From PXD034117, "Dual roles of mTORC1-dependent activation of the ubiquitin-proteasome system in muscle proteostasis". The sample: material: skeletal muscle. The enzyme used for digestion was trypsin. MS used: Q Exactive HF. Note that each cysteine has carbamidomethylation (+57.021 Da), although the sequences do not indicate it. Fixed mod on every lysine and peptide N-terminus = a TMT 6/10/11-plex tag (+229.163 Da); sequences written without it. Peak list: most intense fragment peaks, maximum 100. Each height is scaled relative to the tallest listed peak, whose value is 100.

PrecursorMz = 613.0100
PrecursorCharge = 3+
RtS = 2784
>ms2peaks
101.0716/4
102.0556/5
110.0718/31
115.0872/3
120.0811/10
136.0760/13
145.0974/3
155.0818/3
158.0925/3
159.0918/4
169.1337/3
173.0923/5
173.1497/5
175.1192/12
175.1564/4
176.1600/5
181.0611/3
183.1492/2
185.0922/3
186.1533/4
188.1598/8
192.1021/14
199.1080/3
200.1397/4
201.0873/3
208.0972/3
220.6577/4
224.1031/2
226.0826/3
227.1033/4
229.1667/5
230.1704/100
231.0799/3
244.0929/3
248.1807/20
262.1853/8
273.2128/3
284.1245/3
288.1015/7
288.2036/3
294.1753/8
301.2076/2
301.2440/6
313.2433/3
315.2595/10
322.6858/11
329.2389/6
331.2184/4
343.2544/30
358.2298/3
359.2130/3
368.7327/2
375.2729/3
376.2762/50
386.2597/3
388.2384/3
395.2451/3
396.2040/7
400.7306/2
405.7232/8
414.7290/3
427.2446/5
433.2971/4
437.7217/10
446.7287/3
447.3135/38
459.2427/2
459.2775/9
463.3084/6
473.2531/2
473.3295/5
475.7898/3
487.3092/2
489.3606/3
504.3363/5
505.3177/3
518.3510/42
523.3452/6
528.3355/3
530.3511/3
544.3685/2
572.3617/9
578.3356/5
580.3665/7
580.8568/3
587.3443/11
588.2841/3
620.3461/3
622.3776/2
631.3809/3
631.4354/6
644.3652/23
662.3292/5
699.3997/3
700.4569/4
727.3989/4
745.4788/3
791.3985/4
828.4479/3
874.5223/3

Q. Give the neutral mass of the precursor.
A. The expression (m/z − 1.00728) × 3 evaluates to 1836.008 Da.

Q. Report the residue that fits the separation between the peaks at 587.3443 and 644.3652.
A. The spacing of 57.0209 matches glycine (G), whose residue mass is 57.0215.

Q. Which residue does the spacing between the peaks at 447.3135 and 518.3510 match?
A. The two peaks differ by 71.0375; this matches alanine (A), residue mass 71.0371.

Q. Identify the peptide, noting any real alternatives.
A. LPM[+15.9949]GM[+15.9949]TAENLAAK
Confidence in the match: fairly high

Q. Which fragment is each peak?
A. 230.1704 is tag ion | 376.2762 is y1 | 518.3510 is y3 | 447.3135 is y2 | 343.2544 is b1 | 644.3652 is b4 | 587.3443 is b3 | 315.2595 is a1 | 580.3665 is b4-CH4SO | 631.4354 is y4 | 523.3452 is b3-CH4SO | 102.0556 is Imm-E | 727.3989 is b5-CH4SO | 791.3985 is b5 | 745.4788 is y5 | 828.4479 is b6-CH4SO | 874.5223 is y6

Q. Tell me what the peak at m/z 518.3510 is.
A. The ion at m/z 518.3510 is y3, corresponding to the last 3 residues (AAK), charge 1+.